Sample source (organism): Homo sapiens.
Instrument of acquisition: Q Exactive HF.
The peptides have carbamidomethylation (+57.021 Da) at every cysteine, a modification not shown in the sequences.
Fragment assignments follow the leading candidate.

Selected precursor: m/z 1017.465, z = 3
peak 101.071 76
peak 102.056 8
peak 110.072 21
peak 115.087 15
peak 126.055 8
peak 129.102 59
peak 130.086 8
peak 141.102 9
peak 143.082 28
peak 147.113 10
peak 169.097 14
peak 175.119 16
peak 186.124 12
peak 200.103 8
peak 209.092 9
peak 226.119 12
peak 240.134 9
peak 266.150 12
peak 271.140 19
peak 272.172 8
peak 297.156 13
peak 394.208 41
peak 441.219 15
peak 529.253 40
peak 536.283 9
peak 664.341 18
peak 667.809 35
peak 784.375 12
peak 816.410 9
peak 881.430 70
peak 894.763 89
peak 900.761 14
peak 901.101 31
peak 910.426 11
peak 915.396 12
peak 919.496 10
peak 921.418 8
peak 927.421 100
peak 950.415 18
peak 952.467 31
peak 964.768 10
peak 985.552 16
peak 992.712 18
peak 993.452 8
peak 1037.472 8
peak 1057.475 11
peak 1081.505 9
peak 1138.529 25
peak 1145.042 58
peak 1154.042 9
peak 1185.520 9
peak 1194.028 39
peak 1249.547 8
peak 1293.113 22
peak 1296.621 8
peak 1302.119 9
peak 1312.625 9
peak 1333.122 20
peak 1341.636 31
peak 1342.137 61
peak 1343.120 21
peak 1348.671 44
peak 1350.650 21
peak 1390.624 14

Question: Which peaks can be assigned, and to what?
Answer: y1 175.119, y4 529.253, y7 784.375, y8 881.430, y8(2+) 441.219, y9 952.467, y10 1081.505, y11 1138.529, y13 1348.671, y21(2+) 1194.028, y25(2+) 1390.624, y25(3+) 927.421, b2 143.082, b3 271.140, b6 536.283, b7 664.341, b9 921.418, y21-98(2+) 1145.042, y21-17(2+) 1185.520, y22-17(2+) 1249.547, y24-98(2+) 1293.113, y25-98(2+) 1341.636, a2 115.087, internal-PA-28 141.102, internal-PA 169.097, internal-AQ 200.103, internal-QP 226.119, internal-PPA 266.150, internal-AQP 297.156, internal-AQPP 394.208, Q immonium 101.071, E immonium 102.056, y25-98(2+) M+1 1342.137

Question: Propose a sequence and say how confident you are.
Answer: AAQPPAQPCQLCGRS[+79.9663]PLGEAPPGTPPCR (confidence 0.99)